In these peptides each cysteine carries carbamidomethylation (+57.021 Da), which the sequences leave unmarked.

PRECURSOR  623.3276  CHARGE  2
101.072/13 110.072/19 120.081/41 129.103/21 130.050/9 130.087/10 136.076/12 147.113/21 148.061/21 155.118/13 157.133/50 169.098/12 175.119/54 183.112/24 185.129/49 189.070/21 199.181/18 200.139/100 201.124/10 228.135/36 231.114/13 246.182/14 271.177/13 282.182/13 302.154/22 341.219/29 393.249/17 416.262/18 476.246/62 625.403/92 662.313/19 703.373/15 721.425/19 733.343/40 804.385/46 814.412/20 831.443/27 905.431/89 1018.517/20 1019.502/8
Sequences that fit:
* NLLTAAADATER (high, 99%)
Mods: none; Molecular formula: C51H88N16O20; Monoisotopic mass: 1244.6361 Da; Mass error: +3.7 ppm; Bonds covered: 7 of 11; Species: Mus musculus
Interpreted peaks: y1 (175.119), y4 (476.246), y6 (662.313), y7 (733.343), y8 (804.385), y9 (905.431), y10 (1018.517), b2 (228.135), b3 (341.219), a2 (200.139)

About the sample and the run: Source organism: Mus musculus. Protein cleavage by trypsin. Instrument = Q Exactive HF.